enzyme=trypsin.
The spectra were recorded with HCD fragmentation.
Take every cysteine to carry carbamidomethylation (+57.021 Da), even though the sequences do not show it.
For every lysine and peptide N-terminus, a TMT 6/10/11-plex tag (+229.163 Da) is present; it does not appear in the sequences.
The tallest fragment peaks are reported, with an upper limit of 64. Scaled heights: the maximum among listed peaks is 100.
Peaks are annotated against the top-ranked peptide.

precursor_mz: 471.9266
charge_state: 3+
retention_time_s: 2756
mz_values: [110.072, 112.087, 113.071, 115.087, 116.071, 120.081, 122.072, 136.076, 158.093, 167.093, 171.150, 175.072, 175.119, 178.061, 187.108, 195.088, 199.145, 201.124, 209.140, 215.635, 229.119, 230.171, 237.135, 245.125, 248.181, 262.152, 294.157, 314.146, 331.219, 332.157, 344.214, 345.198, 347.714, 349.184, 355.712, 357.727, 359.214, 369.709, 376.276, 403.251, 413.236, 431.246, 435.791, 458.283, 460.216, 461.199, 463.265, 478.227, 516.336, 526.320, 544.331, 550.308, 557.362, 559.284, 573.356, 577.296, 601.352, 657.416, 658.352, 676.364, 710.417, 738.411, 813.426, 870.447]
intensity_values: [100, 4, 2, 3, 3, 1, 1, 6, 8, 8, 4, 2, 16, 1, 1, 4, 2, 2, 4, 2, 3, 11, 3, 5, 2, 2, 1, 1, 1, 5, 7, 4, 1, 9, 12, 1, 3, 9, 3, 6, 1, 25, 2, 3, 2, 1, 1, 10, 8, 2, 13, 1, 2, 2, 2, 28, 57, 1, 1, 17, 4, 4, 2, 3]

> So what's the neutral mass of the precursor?
Mass (neutral) 1412.758 Da, computed as (m/z − 1.00728) × 3.

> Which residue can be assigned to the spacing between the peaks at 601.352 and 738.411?
It works out to 137.059, which fits histidine (H) (residue mass 137.059).

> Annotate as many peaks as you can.
ion	m/z
y1	175.119
y2	262.152
y3	349.184
y4	478.227
y5	577.296
y6	676.364
y7	813.426
y8	870.447
b1	344.214
b2	431.246
b3	544.331
b4	601.352
b5	738.411
b5++	369.709
y1-NH3	158.093
y2-NH3	245.125
y3-NH3	332.157
y4-H2O	460.216
y4-NH3	461.199
y5-H2O	559.284
y6-H2O	658.352
b2-H2O	413.236
b3-H2O	526.320
a2	403.251
a3	516.336
a4	573.356
a5	710.417
internal-GH-CO	167.093
internal-VV-CO	171.150
internal-SS	175.072
internal-GH	195.088
internal-VV	199.145
internal-SI	201.124
internal-HV-CO	209.140
internal-VE	229.119
internal-HV	237.135
internal-GHV	294.157
imm. H	110.072
imm. R-NH3	112.087
tag ion	230.171

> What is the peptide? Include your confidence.
NSIGHVVESSR
Estimated confidence: 99%